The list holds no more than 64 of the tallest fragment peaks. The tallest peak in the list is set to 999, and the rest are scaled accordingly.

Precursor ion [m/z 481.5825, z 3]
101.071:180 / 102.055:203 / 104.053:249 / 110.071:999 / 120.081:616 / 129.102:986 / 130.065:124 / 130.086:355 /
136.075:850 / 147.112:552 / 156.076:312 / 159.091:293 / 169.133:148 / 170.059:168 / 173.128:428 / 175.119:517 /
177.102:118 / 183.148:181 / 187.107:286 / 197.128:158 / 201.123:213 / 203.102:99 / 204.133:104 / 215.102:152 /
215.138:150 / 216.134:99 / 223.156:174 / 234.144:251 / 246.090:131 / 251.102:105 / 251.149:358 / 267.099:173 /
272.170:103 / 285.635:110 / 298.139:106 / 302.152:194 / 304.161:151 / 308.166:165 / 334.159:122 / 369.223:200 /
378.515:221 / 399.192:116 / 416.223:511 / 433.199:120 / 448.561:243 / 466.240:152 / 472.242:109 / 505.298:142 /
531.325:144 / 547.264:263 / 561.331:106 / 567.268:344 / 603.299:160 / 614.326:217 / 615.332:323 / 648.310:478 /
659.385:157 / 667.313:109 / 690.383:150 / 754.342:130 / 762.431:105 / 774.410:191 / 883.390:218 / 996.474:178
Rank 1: VPLHLESPHEER
How sure: 99%
Molecular formula: C63H99N19O20; Calculated mass: 1441.7314 Da; Error: -3.9 ppm; Backbone bonds with an ion: 11 of 11; Measured neutral mass: 1441.726 Da; Residues whose order the peaks leave open: none
Assignments: [(175.12, "y1"), (304.16, "y2"), (433.20, "y3"), (285.64, "y4++"), (667.31, "y5"), (334.16, "y5++"), (754.34, "y6"), (883.39, "y7"), (996.47, "y8"), (567.27, "y9++"), (378.52, "y9+++"), (448.56, "y11+++"), (197.13, "b2"), (169.13, "a2"), (102.06, "immonium E"), (110.07, "immonium H")]

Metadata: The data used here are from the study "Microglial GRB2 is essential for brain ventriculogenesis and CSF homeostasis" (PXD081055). Sample from Mus musculus. Conditions of this sample: material: whole brain; genotype: wild type (Grb2 fl/fl control). enzyme=trypsin. Fragment spectra were generated by HCD and measured on Q Exactive Plus.